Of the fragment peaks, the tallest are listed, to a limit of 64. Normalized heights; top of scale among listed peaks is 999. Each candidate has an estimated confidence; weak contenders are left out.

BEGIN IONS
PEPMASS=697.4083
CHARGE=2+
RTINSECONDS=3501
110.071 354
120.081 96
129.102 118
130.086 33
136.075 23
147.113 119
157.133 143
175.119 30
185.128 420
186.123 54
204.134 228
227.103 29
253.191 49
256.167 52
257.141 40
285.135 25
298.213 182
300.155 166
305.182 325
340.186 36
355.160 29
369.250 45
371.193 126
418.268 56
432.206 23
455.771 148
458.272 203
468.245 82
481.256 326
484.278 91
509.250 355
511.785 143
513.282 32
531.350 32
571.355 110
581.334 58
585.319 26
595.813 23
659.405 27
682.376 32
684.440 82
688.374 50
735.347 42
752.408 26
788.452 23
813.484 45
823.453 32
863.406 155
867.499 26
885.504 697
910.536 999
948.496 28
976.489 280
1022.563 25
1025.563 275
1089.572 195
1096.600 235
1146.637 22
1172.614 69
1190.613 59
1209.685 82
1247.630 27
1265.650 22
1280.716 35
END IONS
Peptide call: IALADPELLPSVR
Confidence: 0.99
Chemical formula: C63H108N16O19
Precursor mass error: +3.1 ppm
Bonds covered: 10 of 12
Precursor neutral mass: 1392.802 Da
Order not shown by the fragments: P10-V12
Matched peaks: {"157.133": "a2", "175.119": "y1", "185.128": "b2", "227.103": "int PE", "256.167": "int ALA", "298.213": "b3", "300.155": "int LAD", "340.186": "int PEL", "369.250": "b4", "371.193": "int ALAD", "455.771": "y8++", "458.272": "y4", "484.278": "b5", "513.282": "y9++", "571.355": "y5", "581.334": "b6", "684.440": "y6", "813.484": "y7", "823.453": "b8", "910.536": "y8", "1025.563": "y9", "1096.600": "y10", "1209.685": "y11", "1280.716": "y12"}

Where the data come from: Organism: Scophthalmus maximus. Sample conditions: material: liver lipid droplets; time: 48 hours post-injection; treatment: PBS injection (control). The sample was digested using trypsin. Acquisition: HCD on Q Exactive HF.